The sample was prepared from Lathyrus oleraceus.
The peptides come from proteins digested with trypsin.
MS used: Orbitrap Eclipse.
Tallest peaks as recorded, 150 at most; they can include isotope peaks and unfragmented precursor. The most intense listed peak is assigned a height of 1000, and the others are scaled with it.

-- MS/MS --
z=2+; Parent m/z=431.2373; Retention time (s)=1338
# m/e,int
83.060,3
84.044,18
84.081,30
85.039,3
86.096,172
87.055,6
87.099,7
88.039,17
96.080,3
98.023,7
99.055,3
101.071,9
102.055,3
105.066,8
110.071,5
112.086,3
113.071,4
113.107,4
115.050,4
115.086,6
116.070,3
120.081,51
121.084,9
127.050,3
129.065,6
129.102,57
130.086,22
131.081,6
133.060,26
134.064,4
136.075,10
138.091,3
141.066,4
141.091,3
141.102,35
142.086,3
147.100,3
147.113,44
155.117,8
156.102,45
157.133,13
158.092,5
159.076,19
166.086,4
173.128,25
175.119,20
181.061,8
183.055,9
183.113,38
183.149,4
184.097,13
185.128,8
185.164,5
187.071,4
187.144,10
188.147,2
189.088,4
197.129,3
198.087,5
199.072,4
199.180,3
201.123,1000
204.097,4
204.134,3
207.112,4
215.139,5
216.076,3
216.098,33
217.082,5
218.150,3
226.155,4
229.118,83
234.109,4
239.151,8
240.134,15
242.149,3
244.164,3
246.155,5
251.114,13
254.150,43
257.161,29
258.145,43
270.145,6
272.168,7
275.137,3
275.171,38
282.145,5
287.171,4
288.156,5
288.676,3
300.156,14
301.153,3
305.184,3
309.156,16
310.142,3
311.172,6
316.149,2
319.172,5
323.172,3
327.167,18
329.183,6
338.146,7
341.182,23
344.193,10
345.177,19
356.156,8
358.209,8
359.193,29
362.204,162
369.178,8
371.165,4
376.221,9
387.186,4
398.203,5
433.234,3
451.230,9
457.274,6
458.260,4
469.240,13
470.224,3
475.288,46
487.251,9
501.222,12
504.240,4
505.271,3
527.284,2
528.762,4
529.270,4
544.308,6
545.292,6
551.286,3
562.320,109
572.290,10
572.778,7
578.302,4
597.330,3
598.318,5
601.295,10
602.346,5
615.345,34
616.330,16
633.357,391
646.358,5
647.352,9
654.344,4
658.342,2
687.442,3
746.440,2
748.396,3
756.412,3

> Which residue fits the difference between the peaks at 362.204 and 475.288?
The peaks are 113.084 apart, matching leucine or isoleucine (L/I) with residue mass 113.084.

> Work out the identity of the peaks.
147.113 [y1 +K], 275.171 [y2 +Q], 362.204 [y3 +S], 475.288 [y4 +I], 562.320 [y5 +S], 633.357 [y6 +A], 746.440 [y7 +I], 229.118 [b2 +DI], 300.156 [b3 +A], 387.186 [b4 +S], 129.102 [y1-H2O], 130.086 [y1-NH3], 257.161 [y2-H2O], 258.145 [y2-NH3], 344.193 [y3-H2O], 345.177 [y3-NH3], 457.274 [y4-H2O], 458.260 [y4-NH3], 544.308 [y5-H2O], 545.292 [y5-NH3], 615.345 [y6-H2O], 616.330 [y6-NH3], 282.145 [b3-H2O], 369.178 [b4-H2O], 88.039 [a1], 201.123 [a2], 359.193 [a4], 131.081 [int. AS-CO], 141.066 [int. AS-H2O], 157.133 [int. IA-CO], 159.076 [int. AS], 185.128 [int. IA], 198.087 [int. SQ-H2O], 216.098 [int. SQ], 270.145 [int. SIS-H2O], 288.156 [int. SIS], 311.172 [int. ISQ-H2O], 329.183 [int. ISQ], 84.044 [immonium Q-NH3], 84.081 [immonium K-NH3], 86.096 [immonium L/I], 101.071 [immonium Q], 87.099 [immonium L/I iso1]

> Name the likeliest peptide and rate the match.
DIASISQK
Estimated confidence: 99%

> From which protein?
Complex III subunit II (KIW84_070535, A0A9D4VI25, Pisum sativum), residues 471 to 478.

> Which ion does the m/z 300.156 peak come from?
What appears at m/z 300.156 is b3, namely the first 3 residues (DIA), charge 1+.

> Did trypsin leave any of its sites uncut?
None present.